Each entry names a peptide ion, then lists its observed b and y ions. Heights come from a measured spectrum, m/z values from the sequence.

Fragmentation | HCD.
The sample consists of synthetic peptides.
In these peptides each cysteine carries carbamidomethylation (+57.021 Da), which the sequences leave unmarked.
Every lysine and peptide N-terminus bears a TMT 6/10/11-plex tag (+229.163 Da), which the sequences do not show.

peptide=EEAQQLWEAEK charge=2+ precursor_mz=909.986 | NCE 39
359.213	37	b1
376.276	100	y1
488.255	44	b2
505.318	27	y2
559.292	32	b3
576.355	56	y3
687.351	51	b4
705.398	29	y4
815.410	73	b5
891.477	41	y5
928.494	46	b6
1004.561	27	y6
1114.573	22	b7
1243.616	22	b8
1331.716	12	y9

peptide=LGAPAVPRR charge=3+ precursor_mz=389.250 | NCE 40
175.119	62	y1
214.640	7	y3++
264.174	2	y4++
343.254	14	b1
348.219	13	y6++
383.738	2	y7++
400.276	48	b2
412.248	9	y8++
428.273	17	y3
471.313	100	b3
527.341	2	y4
568.366	10	b4
598.378	4	y5
639.403	18	b5
695.431	5	y6
738.471	1	b6
823.490	4	y8

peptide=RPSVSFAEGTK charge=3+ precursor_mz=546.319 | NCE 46
193.639	7	b1++
239.165	3	y2++
242.166	9	b2++
285.682	20	b3++
335.216	7	b4++
376.276	97	y1
378.732	56	b5++
386.271	38	b1
452.266	28	b6++
477.323	39	y2
487.785	16	b7++
534.345	100	y3
552.306	21	b8++
570.356	8	b3
580.817	6	b9++
663.387	49	y4
669.424	8	b4
734.425	36	y5
756.457	32	b5
881.493	6	y6
903.525	16	b6
968.525	4	y7
974.562	7	b7
1103.605	7	b8
1160.626	3	b9
1251.678	3	y10

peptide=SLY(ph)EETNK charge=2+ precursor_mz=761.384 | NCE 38
317.202	100	b1
376.276	97	y1
430.286	52	b2
490.319	48	y2
591.366	53	y3
673.316	39	b3
720.409	43	y4
802.359	35	b4
849.452	34	y5
931.401	39	b5
1032.449	9	b6
1092.481	18	y6
1146.492	25	b7
1205.565	18	y7

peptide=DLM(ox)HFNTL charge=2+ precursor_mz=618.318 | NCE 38
132.102	5	y1
233.150	15	y2
345.197	26	b1
347.193	3	y3
371.691	99	b4++
445.226	19	b5++
458.281	45	b2
494.261	1	y4
502.247	42	b6++
552.771	4	b7++
605.317	100	b3
631.320	4	y5
742.376	46	b4
889.444	4	b5

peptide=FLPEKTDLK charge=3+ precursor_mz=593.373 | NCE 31
376.276	5	y1
377.239	23	b1
489.360	40	y2
490.323	28	b2
531.850	21	y5++
537.342	9	b5++
587.865	5	b6++
596.371	3	y6++
604.387	4	y3
644.897	73	y7++
645.379	100	b7++
701.440	32	y8++
705.434	6	y4
716.418	8	b4
1288.788	2	y7
1289.751	1	b7

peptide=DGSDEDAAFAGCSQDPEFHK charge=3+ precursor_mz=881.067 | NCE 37
257.171	30	y2++
330.705	30	y3++
345.197	14	b1
376.276	100	y1
395.226	8	y4++
402.219	3	b2
443.753	83	y5++
489.251	8	b3
501.266	7	y6++
513.335	86	y2
604.278	42	b4
608.812	6	y8++
660.403	46	y3
688.827	3	y9++
717.338	5	y10++
733.320	15	b5
752.856	5	y11++
789.446	11	y4
826.390	2	y12++
848.347	81	b6
886.498	97	y5
919.384	50	b7
990.421	84	b8
1001.525	12	y6
1129.584	2	y7
1137.490	24	b9
1208.527	15	b10
1216.616	6	y8
1265.548	7	b11
1376.647	1	y9
1425.579	1	b12
1433.668	4	y10
1504.705	1	y11

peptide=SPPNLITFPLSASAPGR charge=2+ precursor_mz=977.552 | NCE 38
175.119	26	y1
232.140	2	y2
317.202	84	b1
329.193	45	y3
400.230	19	y4
414.255	5	b2
428.238	2	y9++
487.262	14	y5
558.299	17	y6
625.351	35	b4
645.331	14	y7
665.380	1	y13++
738.435	33	b5
758.416	6	y8
770.928	2	y15++
819.454	20	y16++
851.519	16	b6
855.468	100	y9
952.567	15	b7
1002.537	46	y10
1099.635	10	b8
1103.584	88	y11
1216.668	45	y12
1329.753	19	y13
1443.795	17	y14
1540.848	36	y15
1637.901	46	y16
1779.984	4	b16

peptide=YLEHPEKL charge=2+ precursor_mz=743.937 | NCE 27
393.234	27	b1
426.761	4	y5++
489.360	19	y2
506.318	19	b2
547.824	7	y7++
618.402	5	y3
635.360	56	b3
678.390	30	b7++
715.455	100	y4
772.419	69	b4
852.514	39	y5
981.557	13	y6
998.514	8	b6
1094.641	12	y7

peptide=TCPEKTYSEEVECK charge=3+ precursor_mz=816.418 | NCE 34
331.218	49	b1
376.276	71	y1
491.249	53	b2
536.306	66	y2
537.805	34	b5++
588.328	44	b6++
665.349	63	y3
669.860	50	b7++
713.376	27	b8++
717.344	21	b4
764.417	59	y4
777.897	55	b9++
842.419	100	b10++
865.955	30	y10++
891.953	37	b11++
893.460	26	y5
956.474	34	b12++
979.003	47	y12++
1022.503	16	y6
1036.490	7	b13++
1059.018	31	y13++
1109.535	55	y7
1272.598	11	y8
1373.646	7	y9

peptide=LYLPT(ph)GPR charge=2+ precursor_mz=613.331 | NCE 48
175.119	37	y1
272.172	10	y2
329.193	23	y3
343.254	93	b1
506.318	100	b2
619.402	39	b3